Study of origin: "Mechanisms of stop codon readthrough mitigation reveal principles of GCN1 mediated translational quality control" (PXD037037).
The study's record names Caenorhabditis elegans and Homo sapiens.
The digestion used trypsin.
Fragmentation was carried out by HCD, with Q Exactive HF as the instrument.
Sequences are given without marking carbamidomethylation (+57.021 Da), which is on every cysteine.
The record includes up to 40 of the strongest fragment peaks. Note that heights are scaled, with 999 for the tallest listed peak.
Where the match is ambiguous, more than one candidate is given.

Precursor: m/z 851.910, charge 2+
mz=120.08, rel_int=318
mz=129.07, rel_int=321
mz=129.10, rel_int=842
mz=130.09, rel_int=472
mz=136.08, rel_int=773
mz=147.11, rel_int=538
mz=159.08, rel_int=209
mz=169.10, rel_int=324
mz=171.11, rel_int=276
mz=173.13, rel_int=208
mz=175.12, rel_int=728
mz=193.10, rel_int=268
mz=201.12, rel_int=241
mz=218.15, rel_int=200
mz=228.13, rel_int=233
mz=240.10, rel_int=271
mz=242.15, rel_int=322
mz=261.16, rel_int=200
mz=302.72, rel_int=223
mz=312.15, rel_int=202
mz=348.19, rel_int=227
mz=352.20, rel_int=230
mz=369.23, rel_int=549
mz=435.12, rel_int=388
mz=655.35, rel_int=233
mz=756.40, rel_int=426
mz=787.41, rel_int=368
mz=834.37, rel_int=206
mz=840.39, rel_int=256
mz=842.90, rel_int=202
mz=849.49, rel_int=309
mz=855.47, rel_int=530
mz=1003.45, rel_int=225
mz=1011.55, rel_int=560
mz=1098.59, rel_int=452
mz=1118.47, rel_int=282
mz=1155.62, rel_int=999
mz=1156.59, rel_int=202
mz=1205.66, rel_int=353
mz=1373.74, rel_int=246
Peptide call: M[Oxidation]DDGLGSGVVTASQPPR [firm]
Modifications: oxidation on M1 | Intensity explained: 38% | Organism: Caenorhabditis elegans | Precursor neutral mass: 1701.805 Da | Residues whose order the peaks leave open: M1-G4, G8-V9, A12-Q14
Fragment annotation: 175.12 y1 | 228.13 int(GLG) | 352.20 y3-17 | 369.23 y3 | 435.12 b4 | 655.35 y6 | 756.40 y7 | 842.90 precursor-18^2+ | 855.47 y8 | 1011.55 y10 | 1098.59 y11 | 1155.62 y12